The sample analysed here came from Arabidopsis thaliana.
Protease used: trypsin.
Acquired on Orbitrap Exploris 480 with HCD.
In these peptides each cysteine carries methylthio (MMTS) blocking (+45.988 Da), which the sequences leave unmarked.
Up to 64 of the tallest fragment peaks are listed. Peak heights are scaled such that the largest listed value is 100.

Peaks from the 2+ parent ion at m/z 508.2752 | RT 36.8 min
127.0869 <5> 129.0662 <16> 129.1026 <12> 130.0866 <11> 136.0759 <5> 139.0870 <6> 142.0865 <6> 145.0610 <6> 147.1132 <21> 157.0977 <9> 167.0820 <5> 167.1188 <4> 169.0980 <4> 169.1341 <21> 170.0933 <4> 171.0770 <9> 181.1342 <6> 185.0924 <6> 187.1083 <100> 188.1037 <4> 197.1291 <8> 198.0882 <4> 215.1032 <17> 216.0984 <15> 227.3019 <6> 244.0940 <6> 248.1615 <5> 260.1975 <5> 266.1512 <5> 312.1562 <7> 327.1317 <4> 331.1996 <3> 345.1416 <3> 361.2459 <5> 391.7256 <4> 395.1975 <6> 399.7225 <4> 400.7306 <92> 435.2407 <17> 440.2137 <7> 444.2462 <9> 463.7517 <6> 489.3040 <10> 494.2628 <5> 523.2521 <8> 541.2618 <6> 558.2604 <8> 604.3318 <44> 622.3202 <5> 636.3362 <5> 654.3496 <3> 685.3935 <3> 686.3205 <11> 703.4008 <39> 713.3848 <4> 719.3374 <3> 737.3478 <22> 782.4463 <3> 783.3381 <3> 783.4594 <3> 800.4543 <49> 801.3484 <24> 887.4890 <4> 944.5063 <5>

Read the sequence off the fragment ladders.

Precursor m/z 508.2752, charge 2+, neutral mass 1014.536 Da.

From the C-terminus, the y series, with water plus one proton (19.018) as its origin:
y1 147.1132: +128.0954 = K
y2 260.1975: +113.0843 = L/I
y3 361.2459: +101.0484 = T
y4 489.3040: +128.0581 = Q
y5 604.3318: +115.0278 = D
y6 703.4008: +99.0690 = V
y7 800.4543: +97.0535 = P
y8 887.4890: +87.0347 = S
y9 944.5063: +57.0173 = G
Final y -> MH+: 71.04 = A

b series, read from the N-terminus, beginning at a proton (1.007):
b? 129.0662: +128.0589 = a gap consistent with Q, or A + G
b? 216.0984: +87.0322 = S

The sequence assigned to this spectrum is AGSPVDQTIK, and its computed mass is 1014.535 Da. The steps do not tell L from I, so the letters chosen there are not shown by the ladders.

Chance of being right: 0.99
Ion assignments: b2 = 129.0662; y1-H2O = 129.1026; y1-NH3 = 130.0866; int. GS = 145.0610; y1 = 147.1132; int. SP-CO = 157.0977; int. SP-H2O = 167.0820; int. PV-CO = 169.1341; int. SP = 185.0924; int. VD-CO = 187.1083; a3 = 188.1037; int. PV = 197.1291; b3-H2O = 198.0882; int. VD = 215.1032; b3 = 216.0984; int. DQ = 244.0940; y2 = 260.1975; int. PVD = 312.1562; int. DQT-H2O = 327.1317; int. DQT = 345.1416; y3 = 361.2459; y7-H2O++ = 391.7256; y7++ = 400.7306; y8-H2O++ = 435.2407; int. PVDQ = 440.2137; y8++ = 444.2462; y9-H2O++ = 463.7517; y4 = 489.3040; int. PVDQT = 541.2618; y5 = 604.3318; int. PVDQTI = 654.3496; y6-H2O = 685.3935; y6 = 703.4008; y7-H2O = 782.4463; y7 = 800.4543; y8 = 887.4890; y9 = 944.5063